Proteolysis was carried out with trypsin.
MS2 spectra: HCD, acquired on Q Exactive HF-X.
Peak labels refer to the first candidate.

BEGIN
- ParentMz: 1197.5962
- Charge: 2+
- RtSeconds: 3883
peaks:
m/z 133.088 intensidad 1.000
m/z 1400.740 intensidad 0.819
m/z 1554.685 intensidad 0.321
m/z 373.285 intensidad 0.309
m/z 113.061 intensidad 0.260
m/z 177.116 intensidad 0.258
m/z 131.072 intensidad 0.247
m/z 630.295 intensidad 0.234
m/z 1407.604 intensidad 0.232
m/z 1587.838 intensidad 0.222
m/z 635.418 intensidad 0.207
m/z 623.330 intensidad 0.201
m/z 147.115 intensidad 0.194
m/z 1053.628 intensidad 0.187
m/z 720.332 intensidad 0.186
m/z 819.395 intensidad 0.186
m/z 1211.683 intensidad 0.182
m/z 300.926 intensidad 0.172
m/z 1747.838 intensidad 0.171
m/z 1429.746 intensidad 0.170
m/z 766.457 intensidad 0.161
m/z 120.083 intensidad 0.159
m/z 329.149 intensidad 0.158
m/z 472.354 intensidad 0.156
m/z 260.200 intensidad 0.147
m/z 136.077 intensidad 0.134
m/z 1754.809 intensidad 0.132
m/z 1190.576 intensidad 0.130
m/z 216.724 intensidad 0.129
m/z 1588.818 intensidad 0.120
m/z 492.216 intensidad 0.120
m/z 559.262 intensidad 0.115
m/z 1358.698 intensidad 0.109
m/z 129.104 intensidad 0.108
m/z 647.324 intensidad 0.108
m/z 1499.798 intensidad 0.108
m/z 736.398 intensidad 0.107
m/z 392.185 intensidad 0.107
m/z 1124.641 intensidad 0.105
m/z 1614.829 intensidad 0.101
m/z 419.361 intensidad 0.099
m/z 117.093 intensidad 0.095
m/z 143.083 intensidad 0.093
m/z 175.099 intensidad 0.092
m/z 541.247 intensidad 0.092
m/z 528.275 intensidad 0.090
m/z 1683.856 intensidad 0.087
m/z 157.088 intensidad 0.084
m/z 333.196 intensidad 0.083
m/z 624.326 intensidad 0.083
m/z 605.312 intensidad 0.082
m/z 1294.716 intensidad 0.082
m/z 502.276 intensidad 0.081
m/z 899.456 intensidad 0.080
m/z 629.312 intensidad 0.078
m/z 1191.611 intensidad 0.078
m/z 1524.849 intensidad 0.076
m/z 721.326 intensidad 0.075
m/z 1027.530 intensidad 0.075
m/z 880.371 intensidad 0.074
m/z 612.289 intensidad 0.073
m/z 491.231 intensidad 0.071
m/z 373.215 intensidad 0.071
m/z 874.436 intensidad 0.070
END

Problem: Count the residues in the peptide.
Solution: 23 amino acid residues.

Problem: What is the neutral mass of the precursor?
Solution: 2393.178 Da, where the mass equals 2 times (m/z − 1.00728).

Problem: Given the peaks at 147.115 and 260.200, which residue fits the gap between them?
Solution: The two peaks differ by 113.085; this matches leucine or isoleucine (L/I), residue mass 113.084.

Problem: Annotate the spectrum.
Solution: imm F at 120.083, a2 at 129.104, imm Y at 136.077, y1 at 147.115, y2 at 260.200, y3 at 373.285, y4 at 472.354, b6-NH3 at 559.262, b7-H2O at 629.312, b7-NH3 at 630.295, y5 at 635.418, b7 at 647.324, y6 at 766.457, y16++ at 874.436, y9 at 1053.628, y10 at 1124.641, y11 at 1211.683, y12-CH4SO at 1294.716, y12 at 1358.698, y13 at 1429.746, y15 at 1587.838, y16-CH4SO at 1683.856, y16 at 1747.838

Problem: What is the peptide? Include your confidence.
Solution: GVGFTNAC[+57.0215]GTAM[+15.9949]SASSLMYVLLK [near certain]
Probably mixed in: EIIDGITVFGC[+57.0215]EMDAELNNVR, 2+, precursor 1198.08. Ions: y4 at 502.276, b5 at 528.275, y12 at 1407.604, y13 at 1554.685, y15 at 1754.809